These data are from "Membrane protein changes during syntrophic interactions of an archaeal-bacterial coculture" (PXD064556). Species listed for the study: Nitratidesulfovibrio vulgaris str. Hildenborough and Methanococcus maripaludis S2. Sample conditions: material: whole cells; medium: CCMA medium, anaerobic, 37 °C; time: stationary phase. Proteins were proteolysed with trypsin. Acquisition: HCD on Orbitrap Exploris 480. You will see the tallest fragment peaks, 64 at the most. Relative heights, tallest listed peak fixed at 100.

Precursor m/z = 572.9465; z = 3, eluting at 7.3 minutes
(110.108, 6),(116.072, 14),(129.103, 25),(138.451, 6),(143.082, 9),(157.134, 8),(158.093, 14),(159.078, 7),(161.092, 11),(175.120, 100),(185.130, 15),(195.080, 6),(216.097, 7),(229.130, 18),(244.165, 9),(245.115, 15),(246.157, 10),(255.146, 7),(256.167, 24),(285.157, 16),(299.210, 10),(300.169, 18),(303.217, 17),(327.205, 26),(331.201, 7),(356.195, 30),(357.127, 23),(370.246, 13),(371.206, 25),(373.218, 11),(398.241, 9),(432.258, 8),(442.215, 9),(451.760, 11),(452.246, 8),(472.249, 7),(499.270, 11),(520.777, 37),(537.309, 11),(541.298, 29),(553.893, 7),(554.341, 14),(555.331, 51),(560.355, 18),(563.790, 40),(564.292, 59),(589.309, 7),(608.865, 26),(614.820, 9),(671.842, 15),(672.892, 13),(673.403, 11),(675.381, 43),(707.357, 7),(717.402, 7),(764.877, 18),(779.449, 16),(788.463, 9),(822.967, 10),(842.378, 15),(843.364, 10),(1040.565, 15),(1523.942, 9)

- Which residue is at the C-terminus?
  Arginine, i.e. R.

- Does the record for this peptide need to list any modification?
  No modification to report.

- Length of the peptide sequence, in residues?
  Its length is 18 residues.

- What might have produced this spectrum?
  #1 STDANTSPPEKGAGASAR [99%]

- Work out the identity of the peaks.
  175.12 y1 +R
246.16 y2 +A
589.31 y7
717.40 y8 +K
472.25 y10++ +PE
1040.57 y11 +P
520.78 y11++
564.29 y12++ +S
614.82 y13++ +T
671.84 y14++ +N
707.36 y15++ +A
764.88 y16++ +D
158.09 y1-NH3
229.13 y2-NH3
161.09 a2
216.10 GAS internal

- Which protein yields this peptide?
  Pyridoxal phosphate biosynthetic protein PdxA (pdxA, Q3V890, Nitratidesulfovibrio vulgaris), residues 39 to 56.